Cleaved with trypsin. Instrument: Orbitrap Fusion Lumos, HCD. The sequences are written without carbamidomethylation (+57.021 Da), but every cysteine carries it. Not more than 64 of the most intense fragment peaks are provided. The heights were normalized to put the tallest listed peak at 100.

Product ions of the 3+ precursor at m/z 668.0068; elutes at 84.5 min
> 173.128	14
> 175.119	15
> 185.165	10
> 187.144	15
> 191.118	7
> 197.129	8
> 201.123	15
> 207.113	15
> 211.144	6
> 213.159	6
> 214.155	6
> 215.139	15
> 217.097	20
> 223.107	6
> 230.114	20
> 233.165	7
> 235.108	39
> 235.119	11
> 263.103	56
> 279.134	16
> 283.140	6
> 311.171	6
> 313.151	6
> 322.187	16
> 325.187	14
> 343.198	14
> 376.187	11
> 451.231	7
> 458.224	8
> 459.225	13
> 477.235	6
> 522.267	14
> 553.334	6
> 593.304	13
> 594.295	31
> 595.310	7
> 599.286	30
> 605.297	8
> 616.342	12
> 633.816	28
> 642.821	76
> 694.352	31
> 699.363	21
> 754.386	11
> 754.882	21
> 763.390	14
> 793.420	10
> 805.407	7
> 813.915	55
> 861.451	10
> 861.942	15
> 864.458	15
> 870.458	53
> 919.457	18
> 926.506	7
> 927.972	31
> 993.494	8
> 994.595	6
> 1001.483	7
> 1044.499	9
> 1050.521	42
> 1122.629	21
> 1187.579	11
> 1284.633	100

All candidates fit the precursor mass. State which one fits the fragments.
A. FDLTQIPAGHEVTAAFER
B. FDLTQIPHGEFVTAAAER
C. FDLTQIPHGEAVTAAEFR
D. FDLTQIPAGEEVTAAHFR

The peptide is FDLTQIPHGEAVTAAEFR (C).

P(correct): 0.99
Interpreted peaks: 175.119 -> y_1, 322.187 -> y_2, 451.231 -> y_3, 522.267 -> y_4, 593.304 -> y_5, 694.352 -> y_6, 793.420 -> y_7, 864.458 -> y_8, 993.494 -> y_9, 1050.521 -> y_10, 1187.579 -> y_11, 594.295 -> y_11^2, 1284.633 -> y_12, 642.821 -> y_12^2, 699.363 -> y_13^2, 763.390 -> y_14^2, 813.915 -> y_15^2, 870.458 -> y_16^2, 927.972 -> y_17^2, 263.103 -> b_2, 376.187 -> b_3, 477.235 -> b_4, 605.297 -> b_5, 633.816 -> y_12-H2O^2, 754.386 -> y_14-H2O^2, 754.882 -> y_14-NH3^2, 805.407 -> y_15-NH3^2, 861.451 -> y_16-H2O^2, 861.942 -> y_16-NH3^2, 919.457 -> y_17-NH3^2, 459.225 -> b_4-H2O, 235.108 -> a_2, 173.128 -> int. VT-CO, 187.144 -> int. LT-CO, 197.129 -> int. LT-H2O, 201.123 -> int. VT, 211.144 -> int. IP, 215.139 -> int. LT, 230.114 -> int. TQ, 235.119 -> int. PH, 325.187 -> int. LTQ-H2O, 343.198 -> int. LTQ, 458.224 -> int. DLTQ